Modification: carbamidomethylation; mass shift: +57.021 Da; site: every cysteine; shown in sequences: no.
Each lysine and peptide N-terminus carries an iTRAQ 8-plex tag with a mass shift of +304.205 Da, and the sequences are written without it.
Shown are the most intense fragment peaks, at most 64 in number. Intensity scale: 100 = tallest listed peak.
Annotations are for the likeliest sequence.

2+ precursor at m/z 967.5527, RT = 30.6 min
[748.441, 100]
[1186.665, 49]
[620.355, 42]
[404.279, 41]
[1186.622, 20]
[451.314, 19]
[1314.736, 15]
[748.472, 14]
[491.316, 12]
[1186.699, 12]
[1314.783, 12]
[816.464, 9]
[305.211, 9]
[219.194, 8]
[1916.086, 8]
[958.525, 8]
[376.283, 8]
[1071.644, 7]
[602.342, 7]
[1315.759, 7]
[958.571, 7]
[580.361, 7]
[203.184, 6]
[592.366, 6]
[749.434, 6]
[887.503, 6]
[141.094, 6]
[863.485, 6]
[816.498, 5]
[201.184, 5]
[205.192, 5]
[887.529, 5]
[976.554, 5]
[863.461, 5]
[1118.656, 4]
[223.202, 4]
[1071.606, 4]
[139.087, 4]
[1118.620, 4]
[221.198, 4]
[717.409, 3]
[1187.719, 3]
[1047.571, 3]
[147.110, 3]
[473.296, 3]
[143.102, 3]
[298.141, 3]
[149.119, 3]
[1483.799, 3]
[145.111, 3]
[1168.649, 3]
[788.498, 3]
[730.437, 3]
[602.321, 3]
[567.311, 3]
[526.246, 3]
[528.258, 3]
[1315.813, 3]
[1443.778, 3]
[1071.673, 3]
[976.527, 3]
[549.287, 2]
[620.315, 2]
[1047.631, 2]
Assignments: 451.314 y1, 580.361 y2, 748.441 y4, 863.485 y5, 976.554 y6, 1118.620 y8, 1314.736 y10, 1443.778 y11, 404.279 b1, 491.316 b2, 620.355 b3, 717.409 b4, 816.464 b5, 887.503 b6, 1071.644 b8, 1186.665 b9, 1483.799 b12, 730.437 y4-H2O, 473.296 b2-H2O, 602.342 b3-H2O, 1168.649 b9-H2O, 376.283 a1, 592.366 a3, 298.141 int(PAE), 567.311 int(PVAALD), 305.211 cleaved tag
Best hit: VSEPVAALDPAEK
Estimated probability: 99%
Calculated mass: 1933.0982 Da
Mass error: -3.8 ppm
Taxon: Felis catus
Stretches of unproven order: P10-A11

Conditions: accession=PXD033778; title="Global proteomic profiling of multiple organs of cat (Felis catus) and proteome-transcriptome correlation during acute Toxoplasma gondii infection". This one is from Felis catus. Conditions of this sample: time: 7 days post-infection. The sample was digested using trypsin. Instrument = TripleTOF 5600.